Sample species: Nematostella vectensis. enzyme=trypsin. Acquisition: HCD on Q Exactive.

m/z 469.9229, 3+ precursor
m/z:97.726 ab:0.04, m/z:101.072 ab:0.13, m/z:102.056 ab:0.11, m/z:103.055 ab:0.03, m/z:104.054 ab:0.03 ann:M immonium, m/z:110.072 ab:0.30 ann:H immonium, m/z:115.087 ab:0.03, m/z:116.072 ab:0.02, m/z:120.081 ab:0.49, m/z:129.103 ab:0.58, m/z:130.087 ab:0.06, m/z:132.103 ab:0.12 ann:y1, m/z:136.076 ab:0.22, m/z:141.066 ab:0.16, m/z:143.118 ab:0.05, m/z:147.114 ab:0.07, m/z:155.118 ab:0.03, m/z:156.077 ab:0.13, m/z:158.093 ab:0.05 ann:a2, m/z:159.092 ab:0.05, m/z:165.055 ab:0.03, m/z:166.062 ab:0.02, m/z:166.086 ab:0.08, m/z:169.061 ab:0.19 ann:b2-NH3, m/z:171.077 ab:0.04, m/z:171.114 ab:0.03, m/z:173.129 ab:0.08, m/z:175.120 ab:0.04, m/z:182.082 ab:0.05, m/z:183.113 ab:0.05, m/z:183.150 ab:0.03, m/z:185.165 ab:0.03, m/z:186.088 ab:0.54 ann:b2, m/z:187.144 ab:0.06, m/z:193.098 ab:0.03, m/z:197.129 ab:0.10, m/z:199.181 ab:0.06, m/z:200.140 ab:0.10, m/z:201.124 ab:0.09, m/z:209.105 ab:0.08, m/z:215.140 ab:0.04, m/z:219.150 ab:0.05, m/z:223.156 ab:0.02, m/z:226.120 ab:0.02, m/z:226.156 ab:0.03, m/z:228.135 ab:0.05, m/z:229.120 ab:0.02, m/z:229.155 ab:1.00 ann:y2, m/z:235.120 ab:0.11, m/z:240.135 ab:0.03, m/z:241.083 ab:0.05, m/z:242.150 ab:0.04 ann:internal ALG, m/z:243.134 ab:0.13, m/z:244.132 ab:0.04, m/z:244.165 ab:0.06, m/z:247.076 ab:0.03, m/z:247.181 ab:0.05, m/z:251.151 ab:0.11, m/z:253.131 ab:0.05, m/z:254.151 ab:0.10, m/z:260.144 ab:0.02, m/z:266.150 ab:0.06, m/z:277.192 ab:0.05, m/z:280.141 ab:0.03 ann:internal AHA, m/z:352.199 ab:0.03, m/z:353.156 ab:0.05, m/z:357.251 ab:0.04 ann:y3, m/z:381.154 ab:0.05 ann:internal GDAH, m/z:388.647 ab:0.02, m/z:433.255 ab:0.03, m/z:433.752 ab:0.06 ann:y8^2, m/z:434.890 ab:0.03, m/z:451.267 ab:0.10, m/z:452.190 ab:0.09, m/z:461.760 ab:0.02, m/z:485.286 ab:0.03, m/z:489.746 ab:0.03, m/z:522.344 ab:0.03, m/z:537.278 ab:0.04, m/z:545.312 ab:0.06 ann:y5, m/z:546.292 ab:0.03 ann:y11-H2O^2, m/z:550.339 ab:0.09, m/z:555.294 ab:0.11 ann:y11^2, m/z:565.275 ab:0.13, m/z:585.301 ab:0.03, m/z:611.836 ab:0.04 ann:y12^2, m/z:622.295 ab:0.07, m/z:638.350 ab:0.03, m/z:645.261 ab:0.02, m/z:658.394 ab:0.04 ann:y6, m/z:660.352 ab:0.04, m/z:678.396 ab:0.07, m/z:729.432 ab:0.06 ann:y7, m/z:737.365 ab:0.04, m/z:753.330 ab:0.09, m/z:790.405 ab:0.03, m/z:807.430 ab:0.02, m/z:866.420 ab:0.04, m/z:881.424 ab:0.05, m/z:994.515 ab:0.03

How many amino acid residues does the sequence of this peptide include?
Length: 14 residues.

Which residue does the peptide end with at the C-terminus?
Leucine or isoleucine (L/I).

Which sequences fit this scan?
{"ANIGDAHALGMKPL": "high, 99%"}